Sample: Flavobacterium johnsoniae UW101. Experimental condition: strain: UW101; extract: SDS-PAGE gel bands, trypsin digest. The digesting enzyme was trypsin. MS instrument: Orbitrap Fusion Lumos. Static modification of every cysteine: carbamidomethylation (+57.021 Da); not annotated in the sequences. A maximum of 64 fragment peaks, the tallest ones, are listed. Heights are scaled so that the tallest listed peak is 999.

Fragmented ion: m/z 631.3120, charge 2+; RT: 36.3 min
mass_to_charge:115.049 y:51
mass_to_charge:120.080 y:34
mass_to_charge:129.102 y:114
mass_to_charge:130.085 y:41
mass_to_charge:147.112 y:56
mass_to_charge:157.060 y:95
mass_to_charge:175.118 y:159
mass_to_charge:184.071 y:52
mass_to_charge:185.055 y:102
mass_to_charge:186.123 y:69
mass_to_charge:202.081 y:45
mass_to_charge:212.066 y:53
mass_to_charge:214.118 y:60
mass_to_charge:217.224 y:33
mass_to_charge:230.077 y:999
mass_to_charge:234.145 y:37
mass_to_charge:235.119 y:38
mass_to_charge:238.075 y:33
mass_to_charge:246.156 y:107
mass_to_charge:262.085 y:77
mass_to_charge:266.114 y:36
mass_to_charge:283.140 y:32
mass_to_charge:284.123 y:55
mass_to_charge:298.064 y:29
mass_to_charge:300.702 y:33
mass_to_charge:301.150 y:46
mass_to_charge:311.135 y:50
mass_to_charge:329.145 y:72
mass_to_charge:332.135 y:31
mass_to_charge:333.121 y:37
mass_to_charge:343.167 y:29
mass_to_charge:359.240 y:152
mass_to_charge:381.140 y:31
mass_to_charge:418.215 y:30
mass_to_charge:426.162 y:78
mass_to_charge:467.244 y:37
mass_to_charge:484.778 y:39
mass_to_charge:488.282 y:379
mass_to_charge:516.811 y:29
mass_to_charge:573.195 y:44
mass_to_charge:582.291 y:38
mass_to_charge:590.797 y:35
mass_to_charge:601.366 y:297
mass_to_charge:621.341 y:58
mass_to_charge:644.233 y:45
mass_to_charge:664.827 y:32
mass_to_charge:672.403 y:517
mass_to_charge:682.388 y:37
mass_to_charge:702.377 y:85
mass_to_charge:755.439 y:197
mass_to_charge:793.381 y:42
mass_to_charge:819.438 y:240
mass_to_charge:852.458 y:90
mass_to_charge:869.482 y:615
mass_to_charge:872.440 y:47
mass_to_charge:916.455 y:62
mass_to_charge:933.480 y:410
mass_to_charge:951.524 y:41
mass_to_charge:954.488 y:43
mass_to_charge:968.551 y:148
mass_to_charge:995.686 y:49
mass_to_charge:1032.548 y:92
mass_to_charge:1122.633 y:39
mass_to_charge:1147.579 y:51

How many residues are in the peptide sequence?
Residue count: 11.

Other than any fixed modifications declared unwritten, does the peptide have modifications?
Yes. Modification list: deamidation on N2 and oxidation on M5.

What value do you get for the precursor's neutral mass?
M = (m/z − 1.00728) × 2 = 1260.609 Da.

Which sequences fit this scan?
  NN[Deamidated]VNM[Oxidation]AIEIAR (very strong)

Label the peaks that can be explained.
230.08 -> b2, 869.48 -> y8-CH4SO, 672.40 -> y6, 933.48 -> y8, 488.28 -> y4, 601.37 -> y5, 819.44 -> y7, 755.44 -> y7-CH4SO, 175.12 -> y1, 359.24 -> y3, 968.55 -> y9-CH4SO, 246.16 -> y2, 1032.55 -> y9, 426.16 -> b4-NH3, 262.09 -> NM[Oxidation] internal, 329.15 -> b3, 186.12 -> VN-CO internal, 916.46 -> y8-NH3, 214.12 -> VN internal, 212.07 -> b2-H2O, 1147.58 -> y10, 311.14 -> b3-H2O, 301.15 -> a3, 202.08 -> a2, 644.23 -> b6-NH3, 573.20 -> b5-NH3, 467.24 -> y8++, 333.12 -> NM[Oxidation]A internal